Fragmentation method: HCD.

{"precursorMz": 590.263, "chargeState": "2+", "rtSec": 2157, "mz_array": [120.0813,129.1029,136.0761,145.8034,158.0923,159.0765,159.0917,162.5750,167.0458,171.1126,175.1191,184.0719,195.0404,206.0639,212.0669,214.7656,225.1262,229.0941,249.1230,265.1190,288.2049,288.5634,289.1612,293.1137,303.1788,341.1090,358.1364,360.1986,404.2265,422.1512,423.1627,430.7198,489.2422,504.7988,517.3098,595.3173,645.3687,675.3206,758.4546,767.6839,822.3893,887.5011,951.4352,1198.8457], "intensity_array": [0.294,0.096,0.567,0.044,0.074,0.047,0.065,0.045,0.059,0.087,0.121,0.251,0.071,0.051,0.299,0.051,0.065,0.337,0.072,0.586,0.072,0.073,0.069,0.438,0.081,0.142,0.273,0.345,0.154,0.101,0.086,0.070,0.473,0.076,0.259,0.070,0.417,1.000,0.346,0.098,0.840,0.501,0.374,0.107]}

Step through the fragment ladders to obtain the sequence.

Charge 2+ and m/z 590.263 put the neutral mass of the precursor at 1178.511 Da.

Start at 19.018 (water plus a proton) and follow the y series from the C-terminus:
y1 175.1191: +156.1013 = R
y2 289.1612: +114.0421 = N
y3 360.1986: +71.0374 = A
y4 489.2422: +129.0436 = E
y5 675.3206: +186.0784 = W
y6 822.3893: +147.0687 = F
y7 951.4352: +129.0459 = E
From the end of the y ladder to the whole peptide (MH+): 228.08 = a mass that would fit M + P, or N + N

b series, N-terminal end first, starting from the mass of a proton (1.007):
b2 229.0941: +228.0868 = a mass that would fit M + P, or N + N
b3 358.1364: +129.0423 = E

The steps fix <228.0868>EFWEANR, where a mass stands for residues that they leave open.

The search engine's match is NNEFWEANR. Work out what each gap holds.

NN accounts for the 228.0868 gap (calc. 228.086).
The whole peptide comes to 1178.510 Da, against 1178.511 measured.

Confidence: 0.99
Assignments: {"imm(F)": 120.0813, "y1-NH3": 158.0923, "imm(W)": 159.0917, "y1": 175.1191, "b2-NH3": 212.0669, "b2": 229.0941, "y2": 289.1612, "b3-NH3": 341.1090, "b3": 358.1364, "y3": 360.1986, "y4": 489.2422, "y5": 675.3206, "y6": 822.3893, "y7": 951.4352}